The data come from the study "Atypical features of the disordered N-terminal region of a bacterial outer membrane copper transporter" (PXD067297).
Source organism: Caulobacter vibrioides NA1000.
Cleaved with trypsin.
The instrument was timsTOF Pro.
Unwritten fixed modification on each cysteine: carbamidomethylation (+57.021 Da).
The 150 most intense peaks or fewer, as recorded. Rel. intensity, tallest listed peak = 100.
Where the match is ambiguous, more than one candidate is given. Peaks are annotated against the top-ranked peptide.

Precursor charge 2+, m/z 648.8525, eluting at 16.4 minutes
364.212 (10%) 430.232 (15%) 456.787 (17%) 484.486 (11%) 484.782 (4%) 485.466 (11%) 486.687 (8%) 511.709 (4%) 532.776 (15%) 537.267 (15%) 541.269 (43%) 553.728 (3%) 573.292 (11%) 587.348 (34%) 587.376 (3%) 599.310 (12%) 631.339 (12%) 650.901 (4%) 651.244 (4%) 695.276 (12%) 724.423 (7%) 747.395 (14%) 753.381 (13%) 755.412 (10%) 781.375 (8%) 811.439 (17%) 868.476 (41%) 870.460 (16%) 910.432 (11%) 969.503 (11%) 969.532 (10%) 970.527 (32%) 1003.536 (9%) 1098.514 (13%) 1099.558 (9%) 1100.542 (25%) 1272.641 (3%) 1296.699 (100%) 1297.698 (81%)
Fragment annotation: y10-NH3^2+ 541.269; y8 868.476; y5 587.348; y7 811.439; a8 753.381; y11^2+ 599.310; y9 969.503; b9 910.432; b6 573.292; b8 781.375; y6 724.423
Top hit: VVETGSHAELVR
Reliability: confident, 99%
Close rivals: none in contention
Molecular formula: C55H93N17O19; Calculated monoisotopic mass: 1295.6834 Da; Error: +5.5 ppm; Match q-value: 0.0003; Source protein: Phospholipid-lipopolysaccharide ABC transporter (CCNA_00307, A0A0H3C504); Precursor neutral mass: 1295.690 Da; Order not shown by the fragments: V2-E3, L10-R12